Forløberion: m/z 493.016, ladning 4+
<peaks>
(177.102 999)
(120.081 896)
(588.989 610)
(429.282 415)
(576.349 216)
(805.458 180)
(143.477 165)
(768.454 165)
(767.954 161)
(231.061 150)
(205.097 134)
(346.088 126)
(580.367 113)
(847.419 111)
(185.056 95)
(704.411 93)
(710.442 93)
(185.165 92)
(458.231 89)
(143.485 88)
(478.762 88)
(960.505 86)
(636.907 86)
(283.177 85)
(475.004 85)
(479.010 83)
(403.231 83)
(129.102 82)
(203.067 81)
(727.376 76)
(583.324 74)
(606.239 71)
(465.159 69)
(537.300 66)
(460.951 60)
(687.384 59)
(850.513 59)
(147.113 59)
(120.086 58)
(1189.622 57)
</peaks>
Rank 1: GFDDDFIKLLTQFPK(+57.02)K, 0.75
Neutral mass: 1968.035 Da
Fragment annotation:
- a2, 177.102
- immonium F, 120.081
- y14 3+, 588.989
- y3, 429.282
- y4, 576.349
- y6, 805.458
- y12 2+ isotope, 768.454
- y12 2+, 767.954
- int. DD, 231.061
- b2, 205.097
- int. DDD, 346.088
- y9 2+, 580.367
- y5, 704.411
- y11 2+, 710.442
- y15 4+, 478.762
- y10 2+, 636.907
- int. PK(+57.02), 283.177
- y15 4+ isotope, 479.010
- y6 2+, 403.231
- y1-H2O, 129.102
- int. DD-CO, 203.067
- y5-NH3, 687.384
- y1, 147.113

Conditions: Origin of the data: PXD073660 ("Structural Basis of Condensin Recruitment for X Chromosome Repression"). The sample was obtained from Caenorhabditis elegans. Conditions of this sample: treatment: BS3 cross-linking; dose: 0.5 mM BS3; extract: in-gel trypsin digest of cross-linked bands. The protease here was trypsin. The mass spectrometer was Orbitrap Ascend.